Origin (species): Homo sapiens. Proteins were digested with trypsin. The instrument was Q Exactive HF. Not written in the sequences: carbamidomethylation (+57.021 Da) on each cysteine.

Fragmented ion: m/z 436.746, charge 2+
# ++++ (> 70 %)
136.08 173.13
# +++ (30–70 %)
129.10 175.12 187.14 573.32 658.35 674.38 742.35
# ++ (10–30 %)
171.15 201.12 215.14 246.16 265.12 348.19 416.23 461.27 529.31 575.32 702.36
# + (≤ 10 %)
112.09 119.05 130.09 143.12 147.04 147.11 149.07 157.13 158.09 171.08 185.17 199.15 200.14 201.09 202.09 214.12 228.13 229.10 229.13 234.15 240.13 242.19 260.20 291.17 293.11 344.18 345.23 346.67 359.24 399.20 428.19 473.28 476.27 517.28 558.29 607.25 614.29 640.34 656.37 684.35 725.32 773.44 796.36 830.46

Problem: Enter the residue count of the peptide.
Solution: The peptide has 8 residues.

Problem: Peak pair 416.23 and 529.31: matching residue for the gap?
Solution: Gap of 113.08 observed, consistent with residue mass 113.08 for leucine or isoleucine (L/I).

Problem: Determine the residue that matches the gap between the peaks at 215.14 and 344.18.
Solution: That is a gap of 129.04, so it matches glutamate (E) (residue mass 129.04).

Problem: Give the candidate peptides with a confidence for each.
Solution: TIELPSGR - 98%

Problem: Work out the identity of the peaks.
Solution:
112.09  imm(R-NH3)
158.09  y1-NH3
175.12  y1
187.14  a2
215.14  b2
344.18  b3
399.20  y4-NH3
416.23  y4
529.31  y5
640.34  y6-H2O
658.35  y6

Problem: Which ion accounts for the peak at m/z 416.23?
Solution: mz=416.23; ion=y4; description=the last 4 residues (PSGR), charge 1+

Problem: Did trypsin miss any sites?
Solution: None present.

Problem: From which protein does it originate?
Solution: Zinc finger protein 185 (ZNF185, O15231), residues 52 to 59.